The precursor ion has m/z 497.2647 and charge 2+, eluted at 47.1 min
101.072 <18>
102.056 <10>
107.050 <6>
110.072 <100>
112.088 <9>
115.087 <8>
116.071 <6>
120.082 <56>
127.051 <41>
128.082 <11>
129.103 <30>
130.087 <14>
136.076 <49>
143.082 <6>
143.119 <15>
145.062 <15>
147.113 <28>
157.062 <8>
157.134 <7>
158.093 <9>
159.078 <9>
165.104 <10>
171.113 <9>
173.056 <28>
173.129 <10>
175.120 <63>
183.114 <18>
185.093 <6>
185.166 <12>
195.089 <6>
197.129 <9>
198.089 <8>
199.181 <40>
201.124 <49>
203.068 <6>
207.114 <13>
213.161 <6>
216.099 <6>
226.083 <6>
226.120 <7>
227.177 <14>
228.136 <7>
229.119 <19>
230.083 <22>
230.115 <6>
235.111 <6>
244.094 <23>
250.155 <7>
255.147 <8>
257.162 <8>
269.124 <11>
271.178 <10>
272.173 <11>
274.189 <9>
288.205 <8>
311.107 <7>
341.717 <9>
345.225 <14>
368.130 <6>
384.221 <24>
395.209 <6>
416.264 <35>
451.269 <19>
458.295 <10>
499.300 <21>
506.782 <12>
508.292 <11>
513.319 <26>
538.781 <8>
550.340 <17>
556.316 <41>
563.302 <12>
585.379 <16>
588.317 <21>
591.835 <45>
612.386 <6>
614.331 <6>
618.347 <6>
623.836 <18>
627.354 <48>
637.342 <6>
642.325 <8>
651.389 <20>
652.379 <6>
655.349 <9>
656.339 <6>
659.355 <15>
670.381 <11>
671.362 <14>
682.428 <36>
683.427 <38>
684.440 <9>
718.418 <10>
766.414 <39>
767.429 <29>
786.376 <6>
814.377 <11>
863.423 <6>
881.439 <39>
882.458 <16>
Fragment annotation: 175.12 is y1 | 288.21 is y2 | 416.26 is y3 | 513.32 is y4 | 257.16 is y4^2+ | 683.43 is y6 | 311.11 is b2 | 368.13 is b3 | 158.09 is y1-NH3 | 271.18 is y2-NH3 | 642.33 is b6-CH4SO | 101.07 is Q immonium | 112.09 is R-NH3 immonium | 136.08 is Y immonium
Top hit: YM[+15.9949]GIPQIR (firm, 99%)
Monoisotopic mass: 992.5113 Da
Intensity explained: 17%
Bond coverage: 6 of 7
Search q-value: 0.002
Protein: Vacuolar protein sorting-associated protein 53 homolog (VPS53, Q5VIR6)
Order not shown by the fragments: Y1-M2
Likely also present: GDAAVRDELM[+15.9949]AAVR (3+, m/z 497.26): 173.06 is b2 | 244.09 is b3 | 274.19 is y2 | 345.23 is y3 | 563.30 is y5 | 814.38 is b8

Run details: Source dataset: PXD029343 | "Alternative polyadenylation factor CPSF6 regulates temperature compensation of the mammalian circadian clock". organism=Homo sapiens. Recorded for this sample: strain: U-2 OS; material: cells. Digestion was done with trypsin. The instrument was Q Exactive HF, and the fragmentation method was HCD.